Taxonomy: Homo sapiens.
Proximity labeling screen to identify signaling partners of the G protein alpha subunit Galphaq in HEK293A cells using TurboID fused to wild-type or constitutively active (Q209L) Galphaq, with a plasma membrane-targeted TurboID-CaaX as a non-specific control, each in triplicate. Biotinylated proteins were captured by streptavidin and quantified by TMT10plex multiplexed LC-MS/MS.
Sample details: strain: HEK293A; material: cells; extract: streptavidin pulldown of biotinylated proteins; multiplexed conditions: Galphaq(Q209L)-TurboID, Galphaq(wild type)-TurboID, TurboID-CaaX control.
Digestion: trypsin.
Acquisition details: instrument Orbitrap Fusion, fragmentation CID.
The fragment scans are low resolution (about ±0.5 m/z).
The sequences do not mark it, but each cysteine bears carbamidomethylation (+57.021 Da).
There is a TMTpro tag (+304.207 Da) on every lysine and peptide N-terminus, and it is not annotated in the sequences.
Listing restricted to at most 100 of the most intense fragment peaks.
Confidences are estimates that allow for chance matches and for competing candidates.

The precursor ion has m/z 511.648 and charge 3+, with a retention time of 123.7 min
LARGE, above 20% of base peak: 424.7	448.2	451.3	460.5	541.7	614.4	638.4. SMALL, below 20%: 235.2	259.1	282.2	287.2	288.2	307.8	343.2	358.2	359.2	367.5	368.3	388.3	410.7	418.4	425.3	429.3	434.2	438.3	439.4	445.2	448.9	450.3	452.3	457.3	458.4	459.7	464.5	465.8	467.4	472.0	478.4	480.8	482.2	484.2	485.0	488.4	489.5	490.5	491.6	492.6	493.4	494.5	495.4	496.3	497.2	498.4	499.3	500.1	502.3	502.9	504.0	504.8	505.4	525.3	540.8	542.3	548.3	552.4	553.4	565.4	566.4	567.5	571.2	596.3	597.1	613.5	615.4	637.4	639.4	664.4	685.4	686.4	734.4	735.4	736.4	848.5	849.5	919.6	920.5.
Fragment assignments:
mz,ion
451.3,y1 +K
614.4,y2 +Y
307.8,y2 2+
685.4,y3 +A
343.2,y3 2+
448.2,y5 2+ +PL
638.4,b3 +YGI
735.4,b4 +P
368.3,b4 2+
848.5,b5 +L
424.7,b5 2+
919.6,b6 +A
460.5,b6 2+
541.7,b7 2+ +Y
452.3,y1 13C
615.4,y2 13C
639.4,b3 13C
686.4,y3 13C
736.4,b4 13C
849.5,b5 13C
920.5,b6 13C
Candidate sequences:
1. YGIPLAYK (prob. 99%)
Chemical formula: C62[13C]14H119N11[15N]4O17; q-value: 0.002; Source protein: Serine/threonine-protein kinase Nek1 (NEK1, Q96PY6); Neutral mass: 1531.922 Da; Residues whose order the peaks leave open: Y1-I3